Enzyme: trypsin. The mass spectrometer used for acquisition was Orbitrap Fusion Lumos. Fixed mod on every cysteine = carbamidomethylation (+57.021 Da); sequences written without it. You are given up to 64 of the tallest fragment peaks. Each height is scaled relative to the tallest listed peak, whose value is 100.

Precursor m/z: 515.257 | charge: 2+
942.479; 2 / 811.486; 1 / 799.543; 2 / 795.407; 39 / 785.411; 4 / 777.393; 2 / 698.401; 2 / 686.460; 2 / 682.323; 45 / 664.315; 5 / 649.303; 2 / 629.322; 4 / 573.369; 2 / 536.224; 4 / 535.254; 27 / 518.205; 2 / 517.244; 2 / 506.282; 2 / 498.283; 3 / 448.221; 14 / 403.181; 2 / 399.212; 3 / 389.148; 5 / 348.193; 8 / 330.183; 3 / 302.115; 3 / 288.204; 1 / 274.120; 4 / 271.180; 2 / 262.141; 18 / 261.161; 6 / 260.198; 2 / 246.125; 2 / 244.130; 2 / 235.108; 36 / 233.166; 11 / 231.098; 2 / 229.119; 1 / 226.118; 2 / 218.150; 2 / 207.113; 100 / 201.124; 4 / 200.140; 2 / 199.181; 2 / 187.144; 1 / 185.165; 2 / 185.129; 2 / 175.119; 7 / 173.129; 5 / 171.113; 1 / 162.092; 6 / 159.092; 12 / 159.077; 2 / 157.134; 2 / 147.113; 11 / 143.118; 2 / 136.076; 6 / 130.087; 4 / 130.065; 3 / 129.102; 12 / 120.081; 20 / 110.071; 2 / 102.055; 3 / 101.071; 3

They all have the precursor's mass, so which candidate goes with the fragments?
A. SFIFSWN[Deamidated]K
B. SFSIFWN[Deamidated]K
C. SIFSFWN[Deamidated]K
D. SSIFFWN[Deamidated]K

A
b and y ions matched in the spectrum: 9 for A, 6 for B, 7 for C and 4 for D.

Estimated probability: 0.99
Ion assignments: 147.113: y1, 262.141: y2, 448.221: y3, 535.254: y4, 682.323: y5, 795.407: y6, 942.479: y7, 235.108: b2, 348.193: b3, 129.102: y1-H2O, 130.087: y1-NH3, 244.130: y2-H2O, 517.244: y4-H2O, 664.315: y5-H2O, 777.393: y6-H2O, 330.183: b3-H2O, 207.113: a2, 233.166: internal FI-CO, 246.125: internal SW-CO, 261.161: internal FI, 274.120: internal SW, 302.115: internal WN[Deamidated], 389.148: internal SWN[Deamidated], 120.081: imm. F, 159.092: imm. W